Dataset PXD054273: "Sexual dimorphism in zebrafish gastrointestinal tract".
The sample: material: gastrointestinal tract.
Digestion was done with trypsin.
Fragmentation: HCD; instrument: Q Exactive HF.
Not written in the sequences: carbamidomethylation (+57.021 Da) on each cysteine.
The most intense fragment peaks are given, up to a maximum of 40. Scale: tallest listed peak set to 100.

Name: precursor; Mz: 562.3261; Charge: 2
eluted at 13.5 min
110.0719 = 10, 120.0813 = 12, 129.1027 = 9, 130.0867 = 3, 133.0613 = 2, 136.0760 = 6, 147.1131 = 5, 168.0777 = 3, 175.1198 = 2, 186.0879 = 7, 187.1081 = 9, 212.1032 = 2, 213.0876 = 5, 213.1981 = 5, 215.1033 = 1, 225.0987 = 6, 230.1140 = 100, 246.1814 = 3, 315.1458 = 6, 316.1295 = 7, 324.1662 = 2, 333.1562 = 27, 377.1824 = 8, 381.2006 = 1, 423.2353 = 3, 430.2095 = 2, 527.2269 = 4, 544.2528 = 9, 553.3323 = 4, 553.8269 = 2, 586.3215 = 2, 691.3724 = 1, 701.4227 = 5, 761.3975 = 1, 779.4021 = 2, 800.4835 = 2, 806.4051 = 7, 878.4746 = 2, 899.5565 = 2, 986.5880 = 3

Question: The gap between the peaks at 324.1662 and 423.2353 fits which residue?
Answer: The two peaks differ by 99.0691; this matches valine (V), residue mass 99.0684.

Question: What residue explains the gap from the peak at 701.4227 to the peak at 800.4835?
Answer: The match is valine (V): gap 99.0608, residue mass 99.0684.

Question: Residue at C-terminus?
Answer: K, lysine.

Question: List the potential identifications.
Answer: HSVVPTSAVVK
Assignment confidence: very strong, 99%

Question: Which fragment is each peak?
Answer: 110.07 imm. H; 129.10 y1-H2O; 130.09 y1-NH3; 147.11 y1; 225.10 b2; 246.18 y2; 324.17 b3; 381.20 b8-H2O++; 423.24 b4; 701.42 y7; 761.40 b8-H2O; 779.40 b8; 800.48 y8; 878.47 b9; 899.56 y9; 986.59 y10